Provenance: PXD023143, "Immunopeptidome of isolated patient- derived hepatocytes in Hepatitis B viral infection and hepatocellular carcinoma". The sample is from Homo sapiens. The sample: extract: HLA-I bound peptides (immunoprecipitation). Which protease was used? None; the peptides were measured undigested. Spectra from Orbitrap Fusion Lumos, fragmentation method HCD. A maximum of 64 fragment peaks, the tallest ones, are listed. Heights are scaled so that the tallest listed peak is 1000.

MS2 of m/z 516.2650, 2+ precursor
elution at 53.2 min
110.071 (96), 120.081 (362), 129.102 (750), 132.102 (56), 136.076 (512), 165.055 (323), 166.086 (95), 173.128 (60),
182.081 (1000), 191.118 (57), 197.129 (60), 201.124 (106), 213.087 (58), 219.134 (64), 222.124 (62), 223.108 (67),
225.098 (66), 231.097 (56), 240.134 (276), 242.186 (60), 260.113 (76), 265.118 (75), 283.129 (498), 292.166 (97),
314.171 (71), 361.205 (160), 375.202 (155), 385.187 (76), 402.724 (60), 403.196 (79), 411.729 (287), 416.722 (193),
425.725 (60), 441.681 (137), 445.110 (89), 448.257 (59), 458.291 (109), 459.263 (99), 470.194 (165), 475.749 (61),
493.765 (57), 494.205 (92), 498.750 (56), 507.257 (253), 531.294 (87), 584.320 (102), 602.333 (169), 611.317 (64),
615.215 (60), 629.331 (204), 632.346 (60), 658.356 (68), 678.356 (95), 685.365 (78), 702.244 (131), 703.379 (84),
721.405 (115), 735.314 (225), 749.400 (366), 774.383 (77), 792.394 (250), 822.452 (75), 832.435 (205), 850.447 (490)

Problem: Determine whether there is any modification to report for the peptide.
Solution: Reportable modification: yes; cyclisation to pyroglutamate on the N-terminus.

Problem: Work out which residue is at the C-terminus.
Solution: Tyrosine (Y)

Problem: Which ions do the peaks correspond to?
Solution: 182.081 is y1 +Y | 283.129 is y2 +T | 629.331 is y5 +KAF | 792.394 is y6 +Y | 240.134 is b2 +(pyro)-QK | 403.196 is b3 +Y | 531.294 is b4 +K | 602.333 is b5 +A | 749.400 is b6 +F | 375.202 is b6²⁺ | 850.447 is b7 +T | 425.725 is b7²⁺ | 265.118 is y2-H2O | 611.317 is y5-H2O | 774.383 is y6-H2O | 222.124 is b2-H2O | 223.108 is b2-NH3 | 385.187 is b3-H2O | 584.320 is b5-H2O | 832.435 is b7-H2O | 416.722 is b7-H2O²⁺ | 721.405 is a6 | 822.452 is a7 | 507.257 is precursor-H2O²⁺ | 292.166 is int. KY | 448.257 is int. KAFT | 120.081 is imm F | 136.076 is imm Y

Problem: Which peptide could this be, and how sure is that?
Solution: (pyro)-QKYKAFTY
Confidence: 99%